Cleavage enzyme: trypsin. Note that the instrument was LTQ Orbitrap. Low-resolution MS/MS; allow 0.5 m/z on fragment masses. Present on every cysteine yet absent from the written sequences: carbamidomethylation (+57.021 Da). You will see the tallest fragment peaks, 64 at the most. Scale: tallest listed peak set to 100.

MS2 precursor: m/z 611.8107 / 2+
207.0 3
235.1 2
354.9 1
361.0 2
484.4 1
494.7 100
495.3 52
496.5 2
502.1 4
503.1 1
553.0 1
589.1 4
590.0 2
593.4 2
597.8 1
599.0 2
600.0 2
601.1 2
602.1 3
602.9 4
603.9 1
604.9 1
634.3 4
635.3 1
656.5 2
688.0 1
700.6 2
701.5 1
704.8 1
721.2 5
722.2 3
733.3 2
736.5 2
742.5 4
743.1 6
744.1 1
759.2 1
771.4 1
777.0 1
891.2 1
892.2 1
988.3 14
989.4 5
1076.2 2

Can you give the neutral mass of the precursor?
The neutral mass is 1221.607 Da, from (m/z − 1.00728) × 2.

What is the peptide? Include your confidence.
SFPGLSGMDLAK (99%)

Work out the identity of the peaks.
207.0 a2
494.7 y10(2+)
502.1 b5
503.1 b5 13C
589.1 b6
590.0 b6 13C
634.3 y6
635.3 y6 13C
721.2 y7
722.2 y7 13C
988.3 y10
989.4 y10 13C